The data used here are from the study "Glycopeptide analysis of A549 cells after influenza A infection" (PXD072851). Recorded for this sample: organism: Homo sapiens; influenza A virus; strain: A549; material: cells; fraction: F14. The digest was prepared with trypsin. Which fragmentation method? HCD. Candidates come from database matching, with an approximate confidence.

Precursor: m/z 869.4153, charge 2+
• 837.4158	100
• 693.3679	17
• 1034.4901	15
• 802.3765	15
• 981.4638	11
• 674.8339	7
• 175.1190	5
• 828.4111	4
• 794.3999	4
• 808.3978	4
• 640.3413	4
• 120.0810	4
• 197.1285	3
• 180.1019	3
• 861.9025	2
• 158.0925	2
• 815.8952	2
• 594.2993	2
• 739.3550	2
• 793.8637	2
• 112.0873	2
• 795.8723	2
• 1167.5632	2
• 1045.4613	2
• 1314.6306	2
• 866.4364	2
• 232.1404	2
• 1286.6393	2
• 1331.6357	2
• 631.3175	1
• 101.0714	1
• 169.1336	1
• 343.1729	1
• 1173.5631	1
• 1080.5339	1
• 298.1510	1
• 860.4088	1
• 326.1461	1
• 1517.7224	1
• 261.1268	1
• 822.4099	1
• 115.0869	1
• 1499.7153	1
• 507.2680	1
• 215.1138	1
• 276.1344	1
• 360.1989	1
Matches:
1) LM[+15.9949]ESARPEDVSFQGR | 50%
2) IM[+15.9949]ESARPEDVSFQGR | 50%
Observed mass: 1736.816 Da
Fragment matches (first sequence):
837.4158,parent-CH4SO^2
693.3679,y6
1034.4901,y9
981.4638,b9-CH4SO
674.8339,y12^2
175.1190,y1
808.3978,y7
640.3413,b6-CH4SO
120.0810,imm(F)
197.1285,b2-CH4SO
158.0925,y1-NH3
594.2993,y5
739.3550,y13^2
112.0873,imm(R-NH3)
1167.5632,b11-CH4SO
1045.4613,b9
1314.6306,b12-CH4SO
866.4364,b8-CH4SO
232.1404,y2
1331.6357,y12-NH3
631.3175,y11^2
101.0714,imm(Q)
343.1729,y3-NH3
1173.5631,y10-NH3
1080.5339,b10-CH4SO
860.4088,parent-H2O^2
261.1268,b2
1499.7153,b14-CH4SO
507.2680,y4
215.1138,y2-NH3
360.1989,y3